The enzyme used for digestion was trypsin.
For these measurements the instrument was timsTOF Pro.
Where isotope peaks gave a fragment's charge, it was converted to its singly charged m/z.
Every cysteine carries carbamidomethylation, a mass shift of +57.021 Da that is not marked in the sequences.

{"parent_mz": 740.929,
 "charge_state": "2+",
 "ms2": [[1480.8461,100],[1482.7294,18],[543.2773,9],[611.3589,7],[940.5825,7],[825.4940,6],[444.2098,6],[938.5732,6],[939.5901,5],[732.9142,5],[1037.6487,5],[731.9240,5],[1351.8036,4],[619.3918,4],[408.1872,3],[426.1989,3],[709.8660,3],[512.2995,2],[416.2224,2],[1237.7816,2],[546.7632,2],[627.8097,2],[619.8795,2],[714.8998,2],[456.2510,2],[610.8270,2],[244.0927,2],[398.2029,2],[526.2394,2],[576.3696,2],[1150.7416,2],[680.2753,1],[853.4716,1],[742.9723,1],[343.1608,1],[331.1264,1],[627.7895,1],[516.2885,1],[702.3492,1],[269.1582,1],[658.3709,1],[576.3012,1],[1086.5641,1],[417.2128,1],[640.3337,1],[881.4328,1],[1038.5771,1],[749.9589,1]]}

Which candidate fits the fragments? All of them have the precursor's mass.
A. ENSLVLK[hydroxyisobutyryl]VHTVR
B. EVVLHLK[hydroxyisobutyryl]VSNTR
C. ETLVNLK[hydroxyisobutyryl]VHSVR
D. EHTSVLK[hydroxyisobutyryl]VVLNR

A, that is, ENSLVLK[hydroxyisobutyryl]VHTVR. b and y ions matched: 13 for A, 2 for B, 1 for C and 1 for D.

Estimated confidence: highly likely, 90%
Fragment annotation:
1480.8461  prec
543.2773  b(5)
611.3589  y(5)
825.4940  y(6)
444.2098  b(4)
938.5732  y(7)
1037.6487  y(8)
731.9240  prec-H2O++
1351.8036  y(11)
619.3918  y(10)++
426.1989  b(4)-H2O
512.2995  y(4)
1237.7816  y(10)
244.0927  b(2)
1150.7416  y(9)
853.4716  b(7)-NH3
331.1264  b(3)